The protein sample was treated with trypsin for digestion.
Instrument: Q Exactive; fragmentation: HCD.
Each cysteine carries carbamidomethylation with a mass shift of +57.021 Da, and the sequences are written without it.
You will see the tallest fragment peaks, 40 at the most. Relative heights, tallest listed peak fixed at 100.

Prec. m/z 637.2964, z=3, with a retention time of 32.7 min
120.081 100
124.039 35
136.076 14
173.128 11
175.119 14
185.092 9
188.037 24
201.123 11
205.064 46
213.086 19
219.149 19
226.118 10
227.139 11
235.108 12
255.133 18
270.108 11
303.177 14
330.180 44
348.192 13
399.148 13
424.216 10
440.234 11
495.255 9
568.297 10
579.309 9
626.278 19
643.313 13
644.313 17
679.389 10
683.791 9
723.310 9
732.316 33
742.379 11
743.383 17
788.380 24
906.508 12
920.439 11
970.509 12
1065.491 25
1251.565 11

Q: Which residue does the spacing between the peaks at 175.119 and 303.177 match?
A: That is a gap of 128.058, so it matches glutamine (Q) (residue mass 128.059).

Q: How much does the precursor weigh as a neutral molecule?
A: M = (m/z − 1.00728) × 3 = 1908.867 Da.

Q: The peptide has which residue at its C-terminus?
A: Arginine, R.

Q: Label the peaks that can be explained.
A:
120.081,immonium F
330.180,b3-H2O
732.316,y13^2+
1065.491,y9
788.380,y6
626.278,y11^2+
213.086,internal-PD
136.076,immonium Y
175.119,y1
303.177,y2
399.148,internal-PDGE
348.192,b3
235.108,internal-SF
440.234,y3
201.123,b2
173.128,a2
270.108,internal-PDG
1251.565,y11
568.297,y4
185.092,internal-PD-CO
723.310,y13-H2O^2+
683.791,y12^2+

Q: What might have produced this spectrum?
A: LSFVPDGEGGYGYQHQR [fairly confident]

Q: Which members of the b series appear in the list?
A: b2 and b3.

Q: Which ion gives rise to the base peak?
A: m/z 120.081 represents immonium F, namely the immonium ion of phenylalanine.

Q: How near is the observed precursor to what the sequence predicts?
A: We calculate m/z 637.2991, so the error is -4.2 ppm.

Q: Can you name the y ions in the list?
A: y1, y2, y3, y4, y6, y9, y11, y12 and y13.